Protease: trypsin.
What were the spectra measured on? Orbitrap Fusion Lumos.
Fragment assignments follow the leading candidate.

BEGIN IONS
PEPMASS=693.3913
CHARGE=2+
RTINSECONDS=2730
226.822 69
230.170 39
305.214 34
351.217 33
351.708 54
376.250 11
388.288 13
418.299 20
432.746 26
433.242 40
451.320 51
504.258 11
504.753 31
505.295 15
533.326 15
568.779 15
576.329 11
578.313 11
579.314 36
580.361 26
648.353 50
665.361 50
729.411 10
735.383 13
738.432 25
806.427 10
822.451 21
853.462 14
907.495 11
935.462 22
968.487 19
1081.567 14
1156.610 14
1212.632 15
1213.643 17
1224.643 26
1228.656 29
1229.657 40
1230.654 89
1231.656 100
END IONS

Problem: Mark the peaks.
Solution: 451.320 = y1, 580.361 = y2, 738.432 = y4, 853.462 = y5, 968.487 = y6, 418.299 = b1, 533.326 = b2, 648.353 = b3, 735.383 = b4, 806.427 = b5, 935.462 = b6, 305.214 = tag ion

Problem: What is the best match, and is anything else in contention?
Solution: [+304.2071]-LDDSAEK[+304.2071] [99%]

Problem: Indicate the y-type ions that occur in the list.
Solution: y1, y2, y4, y5 and y6.

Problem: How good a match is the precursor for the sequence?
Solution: The m/z calculates to 693.3920, so the error is -1.1 ppm.

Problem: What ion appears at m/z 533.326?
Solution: m/z 533.326 corresponds to b2, i.e. the first 2 residues (LD), charge 1+.

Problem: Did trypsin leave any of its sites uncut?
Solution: No site was missed.